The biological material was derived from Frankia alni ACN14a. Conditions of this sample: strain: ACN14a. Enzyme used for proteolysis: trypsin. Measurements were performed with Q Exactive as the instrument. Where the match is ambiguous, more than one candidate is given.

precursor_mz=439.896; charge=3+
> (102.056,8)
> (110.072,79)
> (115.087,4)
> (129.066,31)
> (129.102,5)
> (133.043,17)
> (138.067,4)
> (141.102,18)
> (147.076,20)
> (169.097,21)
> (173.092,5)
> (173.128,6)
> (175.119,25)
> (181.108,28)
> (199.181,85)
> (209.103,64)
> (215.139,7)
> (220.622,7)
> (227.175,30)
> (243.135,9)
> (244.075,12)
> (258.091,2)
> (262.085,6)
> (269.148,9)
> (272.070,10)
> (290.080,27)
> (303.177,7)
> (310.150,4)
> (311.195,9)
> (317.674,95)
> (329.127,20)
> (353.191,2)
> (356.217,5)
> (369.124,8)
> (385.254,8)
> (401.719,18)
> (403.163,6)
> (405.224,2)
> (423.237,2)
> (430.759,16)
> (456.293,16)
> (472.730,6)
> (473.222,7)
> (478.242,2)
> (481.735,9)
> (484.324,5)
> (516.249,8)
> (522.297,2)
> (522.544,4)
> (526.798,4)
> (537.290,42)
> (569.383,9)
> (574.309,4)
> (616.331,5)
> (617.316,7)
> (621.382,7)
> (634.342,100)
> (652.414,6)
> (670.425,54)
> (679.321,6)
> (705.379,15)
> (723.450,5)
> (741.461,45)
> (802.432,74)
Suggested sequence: LLEC(+57.02)PAPPHQR
Conf.: almost certain, 99%
Other possibilities: none
Molecular formula: C57H92N18O16S; Monoisotopic mass: 1316.6659 Da; Cleavages seen: 9 of 10; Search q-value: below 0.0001; Species: Frankia alni; Measured neutral mass: 1316.666 Da; Order not fixed by the main ion series: none
Fragment matches:
> (102.056,8) immonium E
> (110.072,79) immonium H
> (115.087,4) unassigned
> (129.066,31) unassigned
> (129.102,5) unassigned
> (133.043,17) immonium C(cam)
> (138.067,4) unassigned
> (141.102,18) internal PA-CO
> (147.076,20) unassigned
> (169.097,21) internal PA
> (173.092,5) unassigned
> (173.128,6) unassigned
> (175.119,25) y1
> (181.108,28) unassigned
> (199.181,85) a2
> (209.103,64) unassigned
> (215.139,7) internal LE-CO
> (220.622,7) y3++
> (227.175,30) b2
> (243.135,9) internal LE
> (244.075,12) unassigned
> (258.091,2) internal C(+57.02)P
> (262.085,6) internal EC(+57.02)-CO
> (269.148,9) y4++
> (272.070,10) internal EC(+57.02)-H2O
> (290.080,27) internal EC(+57.02)
> (303.177,7) y2
> (310.150,4) unassigned
> (311.195,9) unassigned
> (317.674,95) y5++
> (329.127,20) internal C(+57.02)PA
> (353.191,2) y6++
> (356.217,5) b3
> (369.124,8) unassigned
> (385.254,8) unassigned
> (401.719,18) y7++
> (403.163,6) internal LEC(+57.02)
> (405.224,2) unassigned
> (423.237,2) unassigned
> (430.759,16) unassigned
> (456.293,16) unassigned
> (472.730,6) unassigned
> (473.222,7) y8-NH3++
> (478.242,2) unassigned
> (481.735,9) y8++
> (484.324,5) unassigned
> (516.249,8) b4
> (522.297,2) unassigned
> (522.544,4) unassigned
> (526.798,4) unassigned
> (537.290,42) y4
> (569.383,9) unassigned
> (574.309,4) unassigned
> (616.331,5) unassigned
> (617.316,7) y5-NH3
> (621.382,7) unassigned
> (634.342,100) y5
> (652.414,6) unassigned
> (670.425,54) unassigned
> (679.321,6) unassigned
> (705.379,15) y6
> (723.450,5) unassigned
> (741.461,45) unassigned
> (802.432,74) y7